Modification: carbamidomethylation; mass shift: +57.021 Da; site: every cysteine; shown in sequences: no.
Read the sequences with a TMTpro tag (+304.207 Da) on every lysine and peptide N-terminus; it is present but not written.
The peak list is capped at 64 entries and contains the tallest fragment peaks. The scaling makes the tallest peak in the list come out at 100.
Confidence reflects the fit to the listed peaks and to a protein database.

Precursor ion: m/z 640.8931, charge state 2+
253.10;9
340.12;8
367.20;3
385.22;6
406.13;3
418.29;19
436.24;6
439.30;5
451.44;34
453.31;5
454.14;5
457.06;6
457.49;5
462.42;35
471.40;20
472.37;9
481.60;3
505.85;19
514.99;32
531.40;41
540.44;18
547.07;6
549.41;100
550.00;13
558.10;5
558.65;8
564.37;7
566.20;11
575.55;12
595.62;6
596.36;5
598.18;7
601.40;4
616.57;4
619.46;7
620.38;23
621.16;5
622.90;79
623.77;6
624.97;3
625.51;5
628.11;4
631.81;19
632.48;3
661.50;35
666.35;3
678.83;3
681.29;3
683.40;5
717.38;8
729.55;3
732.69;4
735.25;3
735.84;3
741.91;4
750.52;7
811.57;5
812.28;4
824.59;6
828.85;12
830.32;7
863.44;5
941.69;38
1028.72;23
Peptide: ILLPSLSSF
Match probability: 0.99
Modified residues: only the fixed ones; Formula: C55[13C]7H102N10[15N]2O16; Theoretical neutral mass: 1279.7712 Da; Precursor error: +0.3 ppm; Matched intensity: 26%; Backbone bonds with an ion: 6 of 8; Protein match: Guided entry of tail-anchored proteins factor 1 (Get1, Q8K0D7); Location: 26-34; Peptide ends: one end was not made by the enzyme; Residues whose order the peaks leave open: L3-P4, S8-F9
Explained peaks: 253.10: y2, 340.12: y3, 418.29: b1, 453.31: y4, 531.40: b2, 540.44: y5, 616.57: a3, 619.46: y6-H2O, 631.81: p-H2O(2+), 750.52: y7, 828.85: b5, 863.44: y8, 941.69: b6, 1028.72: b7

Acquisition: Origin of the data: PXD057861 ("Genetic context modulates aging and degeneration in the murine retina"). The sample derives from Mus musculus. Recorded for this sample: material: retina; mixed conditions: nine mouse strains at 4, 12 and 18 months, both sexes, plus pooled carrier channel. Peptides were generated by digestion with trypsin. These are CID spectra acquired on Orbitrap Eclipse. MS2 resolution: low (0.5 m/z tolerance).